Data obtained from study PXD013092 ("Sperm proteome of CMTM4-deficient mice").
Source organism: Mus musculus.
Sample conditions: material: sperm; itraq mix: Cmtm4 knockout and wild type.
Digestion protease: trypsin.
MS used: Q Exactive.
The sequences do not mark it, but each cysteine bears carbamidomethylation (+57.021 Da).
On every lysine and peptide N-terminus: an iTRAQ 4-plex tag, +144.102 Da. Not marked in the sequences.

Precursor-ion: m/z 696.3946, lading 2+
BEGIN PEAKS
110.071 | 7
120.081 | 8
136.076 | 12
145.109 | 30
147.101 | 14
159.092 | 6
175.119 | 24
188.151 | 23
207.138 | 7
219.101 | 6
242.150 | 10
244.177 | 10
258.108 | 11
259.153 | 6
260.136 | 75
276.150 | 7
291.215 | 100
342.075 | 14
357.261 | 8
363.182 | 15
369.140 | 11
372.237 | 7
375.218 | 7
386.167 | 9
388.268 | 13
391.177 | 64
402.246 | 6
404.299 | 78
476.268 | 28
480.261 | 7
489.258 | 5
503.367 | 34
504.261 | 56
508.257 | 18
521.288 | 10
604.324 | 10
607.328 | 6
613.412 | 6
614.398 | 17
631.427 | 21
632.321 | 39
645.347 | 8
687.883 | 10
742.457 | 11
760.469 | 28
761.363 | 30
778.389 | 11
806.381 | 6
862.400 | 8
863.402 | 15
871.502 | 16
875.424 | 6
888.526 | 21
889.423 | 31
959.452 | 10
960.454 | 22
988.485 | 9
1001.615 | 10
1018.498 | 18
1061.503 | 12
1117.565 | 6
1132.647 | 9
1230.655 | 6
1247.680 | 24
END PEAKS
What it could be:
1. DMLQEQVLK - near certain, 99%
Modifications: only the fixed ones; Elemental formula: C55[13C]6H106N14[15N]2O18S; Precursor error: +0.9 ppm; Cleavages seen: 8 of 8; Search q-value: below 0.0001; Protein match: Interferon-inducible GTPase 5 (Irgc, Q8C262); Location: 260-268; Taxon: Mus musculus
Labelled peaks: y1 = 291.215, y2 = 404.299, b1 = 260.136, b2 = 391.177, b3 = 504.261, b4 = 632.321, y3 = 503.367, b6 = 889.423, b5 = 761.363, cleaved tag = 145.109, y5 = 760.469, a3 = 476.268, y6 = 888.526, y4 = 631.427, y4-NH3 = 614.398, y6-NH3 = 871.502, a2 = 363.182, internal QE = 258.108, y5-H2O = 742.457, precursor-NH3++ = 687.883, y7 = 1001.615, internal LQ = 242.150, a4 = 604.324, y8 = 1132.647, b7 = 988.485, internal QEQ = 386.167, y4-H2O = 613.412